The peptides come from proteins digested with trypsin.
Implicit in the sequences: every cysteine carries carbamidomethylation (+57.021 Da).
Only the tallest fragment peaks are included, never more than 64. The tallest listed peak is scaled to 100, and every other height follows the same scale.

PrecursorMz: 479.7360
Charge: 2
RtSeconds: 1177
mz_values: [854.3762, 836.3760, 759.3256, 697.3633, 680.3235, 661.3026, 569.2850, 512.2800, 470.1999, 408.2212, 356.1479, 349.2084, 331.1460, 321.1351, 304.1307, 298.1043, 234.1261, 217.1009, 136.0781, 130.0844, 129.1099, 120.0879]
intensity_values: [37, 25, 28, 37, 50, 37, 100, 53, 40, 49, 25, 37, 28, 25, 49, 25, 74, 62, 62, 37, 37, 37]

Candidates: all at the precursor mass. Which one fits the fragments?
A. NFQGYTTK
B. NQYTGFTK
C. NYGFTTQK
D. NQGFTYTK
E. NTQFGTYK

A. The counts of b and y ions that match are 4 for A, 0 for B, 0 for C, 1 for D and 0 for E.

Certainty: 99%
What each peak is: y1-NH3 (130.0844) | imm Y (136.0781) | a2 (234.1261) | y3 (349.2084) | y4 (512.2800) | y5 (569.2850) | y6-NH3 (680.3235) | y6 (697.3633)